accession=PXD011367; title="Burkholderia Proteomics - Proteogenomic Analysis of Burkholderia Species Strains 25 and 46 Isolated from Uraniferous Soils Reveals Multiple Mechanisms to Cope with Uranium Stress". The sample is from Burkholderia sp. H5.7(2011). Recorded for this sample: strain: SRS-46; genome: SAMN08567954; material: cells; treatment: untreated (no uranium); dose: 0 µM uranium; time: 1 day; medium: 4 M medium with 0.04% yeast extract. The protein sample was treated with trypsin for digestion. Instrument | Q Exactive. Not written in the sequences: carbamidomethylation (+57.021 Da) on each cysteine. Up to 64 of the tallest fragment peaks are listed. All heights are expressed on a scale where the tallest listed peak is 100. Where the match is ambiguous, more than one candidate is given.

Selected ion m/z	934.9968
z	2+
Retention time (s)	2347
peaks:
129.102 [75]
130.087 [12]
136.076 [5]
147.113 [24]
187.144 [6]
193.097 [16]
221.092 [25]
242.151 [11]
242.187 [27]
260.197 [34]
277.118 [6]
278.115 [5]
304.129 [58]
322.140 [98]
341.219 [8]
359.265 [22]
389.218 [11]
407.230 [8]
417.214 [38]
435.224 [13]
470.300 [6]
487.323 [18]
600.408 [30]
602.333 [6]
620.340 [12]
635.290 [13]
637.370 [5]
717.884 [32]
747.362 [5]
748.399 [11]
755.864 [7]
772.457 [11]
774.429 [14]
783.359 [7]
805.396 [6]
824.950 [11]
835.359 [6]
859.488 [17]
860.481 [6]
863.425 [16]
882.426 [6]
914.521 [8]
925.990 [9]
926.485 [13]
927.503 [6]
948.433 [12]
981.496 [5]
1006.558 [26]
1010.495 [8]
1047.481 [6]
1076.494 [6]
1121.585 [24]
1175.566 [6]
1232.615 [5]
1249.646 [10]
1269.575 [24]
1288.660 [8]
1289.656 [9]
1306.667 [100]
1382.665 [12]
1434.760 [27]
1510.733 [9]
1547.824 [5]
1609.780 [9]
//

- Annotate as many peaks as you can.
  y1 147.11, y2 260.20, y3 359.27, y4 487.32, y5 600.41, y7 772.46, y8 859.49, y9 1006.56, y10 1121.59, y11 1249.65, y12 1306.67, y13 1434.76, y13^2+ 717.88, y14^2+ 774.43, y15^2+ 824.95, b2 221.09, b3 322.14, b4 435.22, b6 620.34, b7 748.40, b8 863.43, b9 1010.50, b12 1269.58, b12^2+ 635.29, b13 1382.67, b14^2+ 755.86, b15 1609.78, b15^2+ 805.40, y1-H2O 129.10, y1-NH3 130.09, y2-H2O 242.19, y4-NH3 470.30, y11-NH3 1232.62, y12-H2O 1288.66, b3-H2O 304.13, b4-H2O 417.21, b6-H2O 602.33, a2 193.10, a4 407.23, p-H2O^2+ 925.99, p-NH3^2+ 926.49, internal-IQ 242.15, internal-IQV 341.22, imm(Y) 136.08, y12-H2O isotope 1289.66

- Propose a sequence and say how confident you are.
  GYTLKGQDFSGDIQVIK
ID confidence: 0.99
Competing matches: none

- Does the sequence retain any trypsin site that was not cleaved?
  Missed cleavages: 1; C-terminal to K5.